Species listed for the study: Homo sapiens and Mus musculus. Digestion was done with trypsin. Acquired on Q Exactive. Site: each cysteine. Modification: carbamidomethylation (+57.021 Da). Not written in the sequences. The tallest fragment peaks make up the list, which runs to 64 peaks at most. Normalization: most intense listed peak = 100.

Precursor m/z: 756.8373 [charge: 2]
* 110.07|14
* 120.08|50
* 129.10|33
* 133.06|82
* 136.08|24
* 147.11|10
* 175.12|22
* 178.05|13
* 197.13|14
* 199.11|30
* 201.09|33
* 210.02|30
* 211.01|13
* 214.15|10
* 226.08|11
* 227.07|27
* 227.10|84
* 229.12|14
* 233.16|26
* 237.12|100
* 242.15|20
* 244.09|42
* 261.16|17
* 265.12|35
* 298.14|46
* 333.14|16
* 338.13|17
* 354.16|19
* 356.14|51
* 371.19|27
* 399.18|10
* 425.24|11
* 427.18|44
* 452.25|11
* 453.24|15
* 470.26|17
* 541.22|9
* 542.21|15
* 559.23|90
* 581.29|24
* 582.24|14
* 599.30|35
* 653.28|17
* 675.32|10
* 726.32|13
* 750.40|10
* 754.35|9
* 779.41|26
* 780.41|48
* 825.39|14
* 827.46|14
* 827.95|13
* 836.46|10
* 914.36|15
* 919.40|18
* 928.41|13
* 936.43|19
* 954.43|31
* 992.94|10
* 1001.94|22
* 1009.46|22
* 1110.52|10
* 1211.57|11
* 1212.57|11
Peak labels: y1+ (133.06) | y3+ (333.14) | y5+ (559.23) | b2+ (242.15) | b3+ (371.19) | b4+ (470.26) | b5+ (599.30) | b7+ (825.39) | b8+ (954.43) | y2-H2O+ (244.09) | y5-H2O+ (541.22) | y5-NH3+ (542.21) | b3-NH3+ (354.16) | b4-H2O+ (452.25) | b4-NH3+ (453.24) | b5-H2O+ (581.29) | b8-H2O+ (936.43) | a2+ (214.15) | int(PEA) (298.14) | int(EPE-H2O) (338.13) | int(EPE) (356.14) | int(EPEA) (427.18) | int(PEEPE) (582.24) | int(PEEPEA) (653.28)
First choice: QLEVEPEEPEAEN
Match confidence: 0.99
Chemical formula: C63H97N15O28; Theoretical neutral mass: 1511.6627 Da; Error: -1.8 ppm; Backbone bonds with an ion: 8 of 12; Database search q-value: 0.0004; From protein: Lon protease homolog, mitochondrial (LONP1, P36776); Protein positions: 219-231; Precursor neutral mass: 1511.660 Da; Peptide ends: one end was not made by the enzyme; Residues whose order the peaks leave open: Q1-L2, P6-E7, P9-E10, A11-E12